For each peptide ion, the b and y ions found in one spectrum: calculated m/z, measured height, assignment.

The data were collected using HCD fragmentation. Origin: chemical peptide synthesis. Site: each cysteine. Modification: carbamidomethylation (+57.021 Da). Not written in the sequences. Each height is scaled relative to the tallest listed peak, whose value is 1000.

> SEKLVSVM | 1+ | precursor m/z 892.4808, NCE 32
150.06 <17>[y1] 217.08 <72>[b2]
249.13 <20>[y2] 336.16 <22>[y3]
345.18 <314>[b3] 435.23 <21>[y4]
458.26 <1000>[b4] 557.33 <592>[b5]
644.36 <211>[b6] 676.41 <67>[y6]
743.43 <130>[b7]

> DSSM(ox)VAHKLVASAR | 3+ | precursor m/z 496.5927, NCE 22
175.12 <43>[y1] 203.07 <208>[b2]
308.69 <54>[y6++] 333.19 <70>[y3]
372.74 <140>[y7++] 404.23 <457>[y4]
436.70 <100>[b8++] 437.13 <40>[b4]
441.27 <132>[y8++] 476.79 <326>[y9++]
493.24 <453>[b9++] 503.29 <420>[y5]
526.32 <234>[y10++] 542.78 <366>[b10++]
578.29 <49>[b11++] 599.84 <179>[y11++]
616.38 <138>[y6] 643.36 <1000>[y12++]
686.87 <100>[y13++]

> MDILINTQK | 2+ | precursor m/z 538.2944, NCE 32
147.11 <62>[y1] 247.07 <981>[b2]
275.17 <75>[y2] 302.18 <6>[y5++]
358.72 <12>[y6++] 360.16 <516>[b3]
376.22 <194>[y3] 415.26 <26>[y7++]
473.24 <174>[b4] 490.26 <485>[y4]
586.33 <76>[b5] 603.35 <903>[y5]
716.43 <1000>[y6] 829.51 <485>[y7]
944.54 <477>[y8]